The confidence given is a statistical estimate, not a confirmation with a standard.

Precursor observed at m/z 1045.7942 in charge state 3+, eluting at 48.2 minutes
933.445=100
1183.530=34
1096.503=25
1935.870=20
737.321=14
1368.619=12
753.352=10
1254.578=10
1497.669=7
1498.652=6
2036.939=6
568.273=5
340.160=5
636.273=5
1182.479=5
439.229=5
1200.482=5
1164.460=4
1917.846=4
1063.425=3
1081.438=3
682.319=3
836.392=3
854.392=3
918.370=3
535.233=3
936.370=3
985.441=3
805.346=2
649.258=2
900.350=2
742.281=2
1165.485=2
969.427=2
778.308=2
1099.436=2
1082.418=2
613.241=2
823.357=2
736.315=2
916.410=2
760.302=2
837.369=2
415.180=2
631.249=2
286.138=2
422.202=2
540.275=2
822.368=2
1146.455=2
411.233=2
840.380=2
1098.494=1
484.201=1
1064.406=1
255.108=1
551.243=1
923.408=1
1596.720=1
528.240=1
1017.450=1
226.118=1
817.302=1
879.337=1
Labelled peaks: 226.118: int(PGA), 286.138: b3-H2O, 340.160: int(PGAN), 415.180: b4-H2O, 439.229: int(PGANV), 535.233: y4, 568.273: int(PGANVE), 631.249: b6-H2O, 636.273: y5, 649.258: b6, 737.321: y6, 760.302: b7-H2O, 778.308: b7, 836.392: y7, 916.410: y8-NH3, 918.370: b9-H2O, 933.445: y8, 936.370: b9, 1081.438: b10-H2O, 1096.503: y9, 1099.436: b10, 1182.479: b11-H2O, 1183.530: y10, 1200.482: b11, 1254.578: y11, 1368.619: y12, 1497.669: y13, 1596.720: y14, 1917.846: y18-H2O, 1935.870: y18, 2036.939: y19
First choice: TTTESEEGTYTPGANVENASYPVTTC[Carbamidomethyl]AER - 99%
Modifications: carbamidomethylation on C26
Elemental formula: C129H199N35O54S
Monoisotopic mass: 3134.3622 Da
Precursor mass error: -0.5 ppm
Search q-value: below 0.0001
Species: Sordaria macrospora
Order not shown by the fragments: T1-E6, G8-T9, P12-N15, C26-R29

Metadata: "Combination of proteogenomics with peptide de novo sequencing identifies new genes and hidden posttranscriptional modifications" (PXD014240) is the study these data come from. Sample origin: Sordaria macrospora. Sample details: strain: R19027 (wild type); genotype: wild type; genome: PRJNA391581; material: mycelium; time: 7 days; medium: BMM liquid medium; method: trypsin digestion, pH 8. The protein sample was treated with trypsin for digestion.